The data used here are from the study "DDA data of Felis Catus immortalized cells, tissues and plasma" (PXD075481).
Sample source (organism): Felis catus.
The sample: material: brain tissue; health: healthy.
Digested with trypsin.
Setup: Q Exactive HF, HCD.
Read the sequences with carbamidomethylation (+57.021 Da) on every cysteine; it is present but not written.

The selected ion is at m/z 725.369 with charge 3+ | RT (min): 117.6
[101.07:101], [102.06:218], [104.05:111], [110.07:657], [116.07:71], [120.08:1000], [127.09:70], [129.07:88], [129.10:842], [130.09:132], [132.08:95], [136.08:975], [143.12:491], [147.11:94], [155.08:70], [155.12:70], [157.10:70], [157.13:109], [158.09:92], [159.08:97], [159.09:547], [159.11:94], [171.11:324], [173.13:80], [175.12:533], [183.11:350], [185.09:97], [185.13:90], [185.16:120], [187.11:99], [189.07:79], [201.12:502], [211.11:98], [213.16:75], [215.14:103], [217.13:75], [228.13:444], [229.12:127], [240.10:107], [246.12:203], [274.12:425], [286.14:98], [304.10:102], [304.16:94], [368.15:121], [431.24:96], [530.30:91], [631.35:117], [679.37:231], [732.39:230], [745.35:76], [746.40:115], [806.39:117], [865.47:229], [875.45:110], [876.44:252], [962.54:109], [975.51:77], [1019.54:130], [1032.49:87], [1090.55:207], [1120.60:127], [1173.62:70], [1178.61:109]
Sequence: SWVFQGYSVTGPSVYELVR, probability 0.90
Modified residues: none
Intensity explained: 38%
Bond coverage: 7 of 18
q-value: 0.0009
Source protein: Glutamine amidotransferase-like class 1 domain-containing protein 1 (GATD1, A0ABI7W649)
Species: Felis catus
Annotated peaks:
[101.07:101] Q immonium, [102.06:218] E immonium, [104.05:111] ?, [110.07:657] ?, [116.07:71] ?, [120.08:1000] F immonium, [127.09:70] ?, [129.07:88] ?, [129.10:842] ?, [130.09:132] ?, [132.08:95] ?, [136.08:975] Y immonium, [143.12:491] ?, [147.11:94] ?, [155.08:70] ?, [155.12:70] ?, [157.10:70] ?, [157.13:109] ?, [158.09:92] y1-NH3, [159.08:97] ?, [159.09:547] W immonium, [159.11:94] ?, [171.11:324] ?, [173.13:80] ?, [175.12:533] y1, [183.11:350] ?, [185.09:97] ?, [185.13:90] ?, [185.16:120] ?, [187.11:99] ?, [189.07:79] ?, [201.12:502] ?, [211.11:98] ?, [213.16:75] ?, [215.14:103] ?, [217.13:75] ?, [228.13:444] ?, [229.12:127] ?, [240.10:107] ?, [246.12:203] a2, [274.12:425] b2, [286.14:98] ?, [304.10:102] ?, [304.16:94] ?, [368.15:121] ?, [431.24:96] ?, [530.30:91] ?, [631.35:117] ?, [679.37:231] y5, [732.39:230] ?, [745.35:76] ?, [746.40:115] ?, [806.39:117] ?, [865.47:229] y7, [875.45:110] ?, [876.44:252] ?, [962.54:109] y8, [975.51:77] ?, [1019.54:130] y9, [1032.49:87] ?, [1090.55:207] ?, [1120.60:127] y10, [1173.62:70] ?, [1178.61:109] ?